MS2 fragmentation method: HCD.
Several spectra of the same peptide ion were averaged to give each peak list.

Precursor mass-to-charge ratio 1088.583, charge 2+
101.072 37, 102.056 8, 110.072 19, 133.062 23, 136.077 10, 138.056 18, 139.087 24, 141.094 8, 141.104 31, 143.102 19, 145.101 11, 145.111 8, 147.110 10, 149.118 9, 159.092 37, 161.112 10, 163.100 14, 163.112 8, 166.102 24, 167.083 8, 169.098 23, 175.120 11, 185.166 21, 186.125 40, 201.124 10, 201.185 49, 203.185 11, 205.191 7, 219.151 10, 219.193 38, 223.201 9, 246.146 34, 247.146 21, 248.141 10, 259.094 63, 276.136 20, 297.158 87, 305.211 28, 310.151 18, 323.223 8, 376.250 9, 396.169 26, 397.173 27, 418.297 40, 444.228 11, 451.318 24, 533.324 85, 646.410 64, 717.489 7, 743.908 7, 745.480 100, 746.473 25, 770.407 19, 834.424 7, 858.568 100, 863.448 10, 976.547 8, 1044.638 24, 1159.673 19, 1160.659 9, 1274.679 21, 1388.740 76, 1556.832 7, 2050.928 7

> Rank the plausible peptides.
1) [iTRAQ8plex]-IDIVLWDDNPAQFVIN (99%)

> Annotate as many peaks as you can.
133.06 (y1); 246.15 (y2); 418.30 (b1); 533.32 (b2); 646.41 (b3); 745.48 (b4); 858.57 (b5); 1044.64 (b6); 1159.67 (b7); 1274.68 (b8); 1388.74 (b9); 1556.83 (b11); 717.49 (a4); 297.16 (internal-PAQ); 444.23 (internal-PAQF); 101.07 (imm. Q); 159.09 (imm. W); 305.21 (whole tag); 746.47 (b4+i); 1160.66 (b7+i)

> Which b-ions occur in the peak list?
b1, b2, b3, b4, b5, b6, b7, b8, b9 and b11.

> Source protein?
Transcription termination/antitermination protein NusA (nusA, P0AFF6), residues 271 to 286.

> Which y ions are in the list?
y1 and y2.